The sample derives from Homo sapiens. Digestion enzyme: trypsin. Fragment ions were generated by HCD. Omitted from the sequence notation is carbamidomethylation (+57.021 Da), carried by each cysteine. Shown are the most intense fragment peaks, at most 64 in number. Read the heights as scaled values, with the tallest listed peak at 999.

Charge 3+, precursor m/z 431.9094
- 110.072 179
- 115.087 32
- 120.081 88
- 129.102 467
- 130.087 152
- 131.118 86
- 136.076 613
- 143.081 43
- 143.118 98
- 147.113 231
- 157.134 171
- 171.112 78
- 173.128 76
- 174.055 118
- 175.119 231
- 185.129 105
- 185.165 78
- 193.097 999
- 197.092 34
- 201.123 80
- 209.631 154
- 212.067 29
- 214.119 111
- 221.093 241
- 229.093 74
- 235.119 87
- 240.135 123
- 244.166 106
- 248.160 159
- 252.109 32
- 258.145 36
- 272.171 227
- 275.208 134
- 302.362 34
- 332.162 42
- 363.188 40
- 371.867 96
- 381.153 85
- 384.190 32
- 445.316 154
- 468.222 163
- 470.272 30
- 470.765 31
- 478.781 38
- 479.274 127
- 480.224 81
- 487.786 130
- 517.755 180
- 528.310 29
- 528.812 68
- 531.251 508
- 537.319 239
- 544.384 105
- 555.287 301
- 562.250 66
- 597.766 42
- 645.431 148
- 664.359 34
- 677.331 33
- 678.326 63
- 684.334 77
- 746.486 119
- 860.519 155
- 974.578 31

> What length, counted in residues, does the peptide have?
12 residues.

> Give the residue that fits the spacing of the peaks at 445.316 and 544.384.
Difference 99.068, in line with valine (V) (residue mass 99.068).

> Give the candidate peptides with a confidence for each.
GYVNNTTVAVKK
P(correct): 0.99

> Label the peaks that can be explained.
129.102 y1-H2O, 130.087 y1-NH3, 136.076 imm Y, 143.118 int(VA-CO), 147.113 y1, 171.112 int(VA), 173.128 int(TV-CO), 193.097 a2, 201.123 int(TV), 214.119 int(VN), 221.093 b2, 229.093 int(NN), 275.208 y2, 445.316 y4, 478.781 y9-H2O 2+, 479.274 y9-NH3 2+, 487.786 y9 2+, 528.310 y10-H2O 2+, 528.812 y10-NH3 2+, 537.319 y10 2+, 544.384 y5, 645.431 y6, 746.486 y7, 860.519 y8, 974.578 y9

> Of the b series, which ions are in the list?
b2.

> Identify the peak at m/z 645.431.
m/z 645.431 is labelled y6, which refers to the last 6 residues (TVAVKK), charge 1+.

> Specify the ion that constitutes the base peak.
mz=193.097; ion=a2; description=the first 2 residues (GY), charge 1+, minus CO